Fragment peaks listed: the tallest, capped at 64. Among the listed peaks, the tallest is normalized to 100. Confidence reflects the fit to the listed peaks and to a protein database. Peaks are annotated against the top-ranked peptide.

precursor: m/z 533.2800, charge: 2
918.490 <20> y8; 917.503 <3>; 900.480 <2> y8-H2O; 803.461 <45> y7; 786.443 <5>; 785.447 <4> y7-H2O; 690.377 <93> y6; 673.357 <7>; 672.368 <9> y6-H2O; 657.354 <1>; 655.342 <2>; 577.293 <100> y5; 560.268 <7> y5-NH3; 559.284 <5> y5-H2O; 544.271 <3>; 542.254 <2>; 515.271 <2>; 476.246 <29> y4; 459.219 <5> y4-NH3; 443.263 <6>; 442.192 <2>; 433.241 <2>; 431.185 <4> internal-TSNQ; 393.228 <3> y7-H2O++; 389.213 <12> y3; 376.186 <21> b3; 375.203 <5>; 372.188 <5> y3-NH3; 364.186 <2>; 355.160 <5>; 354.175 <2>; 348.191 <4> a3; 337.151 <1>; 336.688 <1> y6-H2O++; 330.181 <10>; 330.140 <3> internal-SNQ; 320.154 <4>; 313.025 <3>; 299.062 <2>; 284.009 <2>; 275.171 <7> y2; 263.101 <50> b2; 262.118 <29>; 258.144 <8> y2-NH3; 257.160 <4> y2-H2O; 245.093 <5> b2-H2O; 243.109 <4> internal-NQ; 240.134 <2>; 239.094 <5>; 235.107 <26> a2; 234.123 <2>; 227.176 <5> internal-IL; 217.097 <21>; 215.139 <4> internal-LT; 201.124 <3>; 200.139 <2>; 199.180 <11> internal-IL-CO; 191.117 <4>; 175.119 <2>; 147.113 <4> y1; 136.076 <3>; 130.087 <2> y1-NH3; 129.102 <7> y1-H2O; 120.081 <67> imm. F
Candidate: FN(+0.98)ILTSNQK (0.99)
Elemental formula: C47H76N12O16
Calculated monoisotopic mass: 1064.5502 Da
Share of listed intensity explained: 80%
Bonds covered: 8 of 8
Protein: Signal transducer and activator of transcription 2 (STAT2, P52630)
Residues: 376-384
Protein's organism: Homo sapiens
Precursor neutral mass: 1064.545 Da

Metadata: Organism of origin: Homo sapiens. Proteins were subjected to digestion with trypsin. Peptides were fragmented with HCD.